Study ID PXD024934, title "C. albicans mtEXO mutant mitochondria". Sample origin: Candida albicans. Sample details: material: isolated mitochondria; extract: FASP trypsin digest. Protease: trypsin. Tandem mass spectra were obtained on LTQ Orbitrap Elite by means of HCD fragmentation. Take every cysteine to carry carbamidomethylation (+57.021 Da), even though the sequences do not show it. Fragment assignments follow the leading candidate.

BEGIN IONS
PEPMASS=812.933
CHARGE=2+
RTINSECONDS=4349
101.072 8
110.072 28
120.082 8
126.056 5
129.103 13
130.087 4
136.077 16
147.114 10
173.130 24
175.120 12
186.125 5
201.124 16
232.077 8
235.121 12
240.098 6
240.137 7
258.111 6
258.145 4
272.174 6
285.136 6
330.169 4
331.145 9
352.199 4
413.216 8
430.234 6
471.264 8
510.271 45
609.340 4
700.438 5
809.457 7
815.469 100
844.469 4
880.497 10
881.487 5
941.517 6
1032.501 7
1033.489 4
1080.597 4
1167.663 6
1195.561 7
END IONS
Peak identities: 101.07: imm. Q, 110.07: imm. H, 129.10: y1-H2O+, 130.09: y1-NH3+, 147.11: y1+, 173.13: a2+, 201.12: b2+, 258.15: y2-H2O+, 330.17: b3+, 413.22: y3+, 510.27: y4+, 609.34: y5+, 809.46: y7+, 880.50: y8+
Assignment: TVEQSSIASLVPHEK
Estimated confidence: very high, 99%
Elemental formula: C70H117N19O25; Matched intensity: 41%; Cleavages seen: 8 of 14; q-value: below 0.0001; Protein: Major facilitator superfamily (MFS) profile domain-containing protein (CAALFM_C109220WA, Q5API4); Residues: 135-149; Organism: Candida albicans; Observed mass: 1623.851 Da; Stretches of unproven order: T1-V2, Q4-I7, S9-L10, H13-E14